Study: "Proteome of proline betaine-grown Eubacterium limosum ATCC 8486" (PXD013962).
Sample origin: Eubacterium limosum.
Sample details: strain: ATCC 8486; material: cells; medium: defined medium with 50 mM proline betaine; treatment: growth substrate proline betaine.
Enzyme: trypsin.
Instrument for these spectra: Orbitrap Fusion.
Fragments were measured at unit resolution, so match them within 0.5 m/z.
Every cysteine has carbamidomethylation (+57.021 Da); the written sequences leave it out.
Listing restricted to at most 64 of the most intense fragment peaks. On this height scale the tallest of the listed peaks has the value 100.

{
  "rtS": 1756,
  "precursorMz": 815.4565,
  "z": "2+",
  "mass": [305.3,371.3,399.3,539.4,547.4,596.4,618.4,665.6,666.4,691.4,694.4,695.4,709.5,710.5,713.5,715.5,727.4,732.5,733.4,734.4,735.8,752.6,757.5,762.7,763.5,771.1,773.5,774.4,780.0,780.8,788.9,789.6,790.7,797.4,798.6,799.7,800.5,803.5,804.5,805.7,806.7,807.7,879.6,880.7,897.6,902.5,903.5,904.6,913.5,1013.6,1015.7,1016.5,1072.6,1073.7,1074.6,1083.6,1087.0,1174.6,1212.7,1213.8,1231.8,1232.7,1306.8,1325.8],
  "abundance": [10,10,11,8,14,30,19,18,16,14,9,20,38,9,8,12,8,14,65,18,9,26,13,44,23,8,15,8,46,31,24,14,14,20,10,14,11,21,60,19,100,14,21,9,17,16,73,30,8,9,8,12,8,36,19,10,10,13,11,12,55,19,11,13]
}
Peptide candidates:
  LSVVGTGIVAN(+0.98)AEIASK | 99%
Elemental formula: C71H124N18O25; Calculated mass: 1628.8985 Da; Precursor mass error: -0.0 ppm; Matched intensity: 57%; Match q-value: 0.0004; Residues whose order the peaks leave open: L1-V4, A15-K17
Annotated peaks:
m/z 305.3: y3
m/z 371.3: a4
m/z 399.3: b4
m/z 539.4: b6-18
m/z 547.4: y5
m/z 596.4: b7-18
m/z 618.4: y6
m/z 709.5: b8-18
m/z 710.5: b8-18 iso1
m/z 715.5: y7-18 or y15^2+
m/z 727.4: b8
m/z 733.4: y7
m/z 734.4: y7 iso1
m/z 804.5: y8
m/z 806.7: p-18^2+
m/z 879.6: b10-18
m/z 880.7: b10-18 iso1
m/z 897.6: b10
m/z 903.5: y9
m/z 904.6: y9 iso1
m/z 1016.5: y10
m/z 1073.7: y11
m/z 1074.6: y11 iso1
m/z 1083.6: b12
m/z 1174.6: y12
m/z 1212.7: b13
m/z 1231.8: y13
m/z 1232.7: y13 iso1
m/z 1325.8: b14